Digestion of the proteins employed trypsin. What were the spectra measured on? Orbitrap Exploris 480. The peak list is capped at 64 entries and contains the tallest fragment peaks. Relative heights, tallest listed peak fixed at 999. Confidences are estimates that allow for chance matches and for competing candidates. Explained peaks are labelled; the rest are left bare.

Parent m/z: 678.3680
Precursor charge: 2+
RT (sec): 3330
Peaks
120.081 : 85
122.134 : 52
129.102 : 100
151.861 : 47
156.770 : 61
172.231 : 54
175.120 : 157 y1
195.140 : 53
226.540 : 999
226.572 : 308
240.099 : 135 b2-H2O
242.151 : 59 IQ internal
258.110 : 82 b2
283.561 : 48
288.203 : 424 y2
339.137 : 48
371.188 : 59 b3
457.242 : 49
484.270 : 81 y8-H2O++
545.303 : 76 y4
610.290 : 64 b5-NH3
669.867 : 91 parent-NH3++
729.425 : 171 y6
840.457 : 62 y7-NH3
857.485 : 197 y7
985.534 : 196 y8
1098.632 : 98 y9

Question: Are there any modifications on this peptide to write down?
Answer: No.

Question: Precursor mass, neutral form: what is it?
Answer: 1354.721 Da. Working: subtract the proton mass 1.00728 from the m/z, then multiply by 2.

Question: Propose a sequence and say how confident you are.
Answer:
1. QEIQQAIQELR | 99%

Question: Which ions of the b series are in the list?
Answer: b2 and b3.

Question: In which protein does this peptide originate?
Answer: D-lactate dehydrogenase (cytochrome) (FOMPIDRAFT_134292, S8ESF5, Fomitopsis schrenkii), residues 64 to 74.